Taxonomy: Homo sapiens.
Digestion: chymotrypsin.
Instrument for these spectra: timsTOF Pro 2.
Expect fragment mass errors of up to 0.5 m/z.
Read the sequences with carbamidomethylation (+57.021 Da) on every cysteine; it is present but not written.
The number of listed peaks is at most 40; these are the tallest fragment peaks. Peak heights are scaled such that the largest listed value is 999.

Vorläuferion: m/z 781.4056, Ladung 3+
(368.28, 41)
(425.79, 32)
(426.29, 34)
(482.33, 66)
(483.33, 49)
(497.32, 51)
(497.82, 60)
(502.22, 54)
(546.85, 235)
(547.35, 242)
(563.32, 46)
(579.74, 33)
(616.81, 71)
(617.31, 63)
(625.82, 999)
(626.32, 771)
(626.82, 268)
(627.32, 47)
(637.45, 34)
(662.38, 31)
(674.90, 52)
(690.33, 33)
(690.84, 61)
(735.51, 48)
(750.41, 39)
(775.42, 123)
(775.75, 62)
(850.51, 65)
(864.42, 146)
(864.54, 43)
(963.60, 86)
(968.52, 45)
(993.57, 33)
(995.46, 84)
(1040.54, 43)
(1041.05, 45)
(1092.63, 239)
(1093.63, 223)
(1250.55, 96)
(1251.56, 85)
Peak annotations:
  563.32 y5+
  662.38 y6+ +V
  864.42 y8+ +DS
  995.46 y9+ +M
  1250.55 y12+ +PGT
  625.82 y12++
  690.33 y13++ +E
  735.51 b7+
  368.28 b7++
  850.51 b8+ +D
  425.79 b8++
  963.60 b9+ +L
  482.33 b9++
  1092.63 b10+ +E
  546.85 b10++
  968.52 b18++
  1041.05 b20++ +SG
  616.81 y12-H2O++
  775.42 precursor-H2O+++
  1251.56 y12+ isotope
ID: VPRAVLVDLEPGTMDSVRSGPF
Confidence: 0.90
Modified residues: none | Calculated monoisotopic mass: 2341.2100 Da | Precursor mass error: -6.4 ppm | Explained intensity: 54% | Bonds covered: 10 of 21 | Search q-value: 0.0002 | Residues whose order the peaks leave open: V1-V7, P11-T13, D15-S16, S19-G20, P21-F22